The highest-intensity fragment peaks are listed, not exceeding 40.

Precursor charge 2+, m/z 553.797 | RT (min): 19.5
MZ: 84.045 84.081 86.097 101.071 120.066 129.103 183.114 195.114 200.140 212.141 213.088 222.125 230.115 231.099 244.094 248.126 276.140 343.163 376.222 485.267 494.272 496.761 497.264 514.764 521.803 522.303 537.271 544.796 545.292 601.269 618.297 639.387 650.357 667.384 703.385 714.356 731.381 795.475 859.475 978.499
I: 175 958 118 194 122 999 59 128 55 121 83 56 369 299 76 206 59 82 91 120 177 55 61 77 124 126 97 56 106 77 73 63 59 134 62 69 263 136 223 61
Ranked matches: {"KM[Oxidation]VENIKQT": 0.99}
Modifications: oxidation on M2 | Molecular formula: C46H83N13O16S | Share of listed intensity explained: 71% | Protein: Sister chromatid cohesion protein PDS5 homolog B (PDS5B, Q9NTI5) | Position in protein: 1042-1050 | Observed mass: 1105.579 Da
Annotation: imm. E-H2O (84.045); imm. K-NH3 (84.081); imm. L/I (86.097); imm. Q (101.071); y1 (120.066); b2-CH4SO (212.141); y2-H2O (230.115); y2-NH3 (231.099); y2 (248.126); b2 (276.140); internal VEN (343.163); y3 (376.222); b8-H2O++ (485.267); b8++ (494.272); p-CH4SO++ (521.803); p-CH4SO++ isotope (522.303); p-H2O++ (544.796); p-NH3++ (545.292); b5-NH3 (601.269); b5 (618.297); b6-CH4SO (667.384); a6 (703.385); b6-NH3 (714.356); b6 (731.381); b7-CH4SO (795.475); b7 (859.475); y8 (978.499)

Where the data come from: The sample was obtained from Homo sapiens. Conditions of this sample: run type: fraction series; strain: SK-N-MC expressing HLA-A*02:01; material: cells; health: Ewing sarcoma; treatment: interferon gamma; dose: 100 IU/mL; time: 24 h; extract: HLA class I peptides (bb7.2 immunoprecipitation); fraction: 9. There was no protease digestion in this experiment. Spectra were acquired by HCD fragmentation; the instrument was Orbitrap Fusion.